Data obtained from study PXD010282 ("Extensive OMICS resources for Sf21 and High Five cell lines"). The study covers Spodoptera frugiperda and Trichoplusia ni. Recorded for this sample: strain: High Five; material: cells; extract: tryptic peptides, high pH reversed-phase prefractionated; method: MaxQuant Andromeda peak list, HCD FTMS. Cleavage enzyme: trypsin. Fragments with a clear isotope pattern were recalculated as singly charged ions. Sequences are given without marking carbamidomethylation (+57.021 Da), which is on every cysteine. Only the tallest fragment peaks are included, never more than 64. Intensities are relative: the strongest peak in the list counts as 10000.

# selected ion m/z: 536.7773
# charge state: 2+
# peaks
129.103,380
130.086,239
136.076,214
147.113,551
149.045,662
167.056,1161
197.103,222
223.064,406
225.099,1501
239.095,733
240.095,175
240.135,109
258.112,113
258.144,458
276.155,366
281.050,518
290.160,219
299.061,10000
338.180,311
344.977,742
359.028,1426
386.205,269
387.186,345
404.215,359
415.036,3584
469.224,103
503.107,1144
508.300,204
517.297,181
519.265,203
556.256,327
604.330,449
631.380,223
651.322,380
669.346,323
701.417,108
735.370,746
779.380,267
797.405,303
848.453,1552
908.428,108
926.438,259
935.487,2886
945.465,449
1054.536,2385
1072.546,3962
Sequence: HSLMSLQEK (99%)
Modified residues: none
Chemical formula: C45H77N13O15S
Calculated monoisotopic mass: 1071.5383 Da
Mass error: +1.6 ppm
Cleavages seen: 8 of 8
Protein match: Uncharacterized protein LOC113505099 (LOC113505099, A0A7E5WSZ9)
Residues: 139-147
Precursor neutral mass: 1071.540 Da
Residues whose order the peaks leave open: none
Assigned peaks: 1072.55 (parent+), 935.49 (y8+), 848.45 (y7+), 225.10 (b2+), 735.37 (y6+), 147.11 (y1+), 258.14 (y2-H2O+), 604.33 (y5+), 651.32 (b6-H2O+), 129.10 (y1-H2O+), 276.16 (y2+), 404.22 (y3+), 387.19 (y3-NH3+), 556.26 (b5+), 669.35 (b6+), 338.18 (b3+), 797.41 (b7+), 386.21 (y3-H2O+), 779.38 (b7-H2O+), 926.44 (b8+), 130.09 (y1-NH3+), 197.10 (a2+), 517.30 (y4+), 908.43 (b8-H2O+), 469.22 (b4+)